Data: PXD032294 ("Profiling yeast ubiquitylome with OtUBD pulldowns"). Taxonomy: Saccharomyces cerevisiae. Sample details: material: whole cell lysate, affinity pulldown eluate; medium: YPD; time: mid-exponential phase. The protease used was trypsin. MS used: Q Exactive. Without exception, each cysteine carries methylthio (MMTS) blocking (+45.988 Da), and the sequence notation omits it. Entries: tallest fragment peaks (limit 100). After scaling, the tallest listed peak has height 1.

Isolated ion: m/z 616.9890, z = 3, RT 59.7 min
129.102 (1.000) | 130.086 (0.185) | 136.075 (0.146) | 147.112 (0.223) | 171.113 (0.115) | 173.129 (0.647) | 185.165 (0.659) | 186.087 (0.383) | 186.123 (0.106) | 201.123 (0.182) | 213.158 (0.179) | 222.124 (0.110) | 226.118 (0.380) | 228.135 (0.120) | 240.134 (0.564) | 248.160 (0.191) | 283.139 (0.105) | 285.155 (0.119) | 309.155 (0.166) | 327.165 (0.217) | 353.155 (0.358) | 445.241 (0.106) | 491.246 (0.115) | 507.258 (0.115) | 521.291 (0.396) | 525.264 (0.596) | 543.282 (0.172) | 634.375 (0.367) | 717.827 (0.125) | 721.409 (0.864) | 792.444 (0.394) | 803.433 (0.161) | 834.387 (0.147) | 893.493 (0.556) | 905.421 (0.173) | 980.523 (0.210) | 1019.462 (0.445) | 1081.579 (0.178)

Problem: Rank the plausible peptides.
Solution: EKSPTPQTSTASLSSVTK (0.99)

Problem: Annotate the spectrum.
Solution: y1 at 147.112; y2 at 248.160; y5 at 521.291; y6 at 634.375; y7 at 721.409; y8 at 792.444; y9 at 893.493; y10 at 980.523; y11 at 1081.579; y1-H2O at 129.102; y1-NH3 at 130.086; b2-H2O at 240.134; b3-H2O at 327.165; b5-H2O at 525.264; internal SL-CO at 173.129; internal SL at 201.123; internal PQ at 226.118
Probably co-isolated: VLNADLDGETGK (2+, m/z 616.31): b2 at 213.158; y5 at 491.246; y8 at 834.387; y9 at 905.421; y10 at 1019.462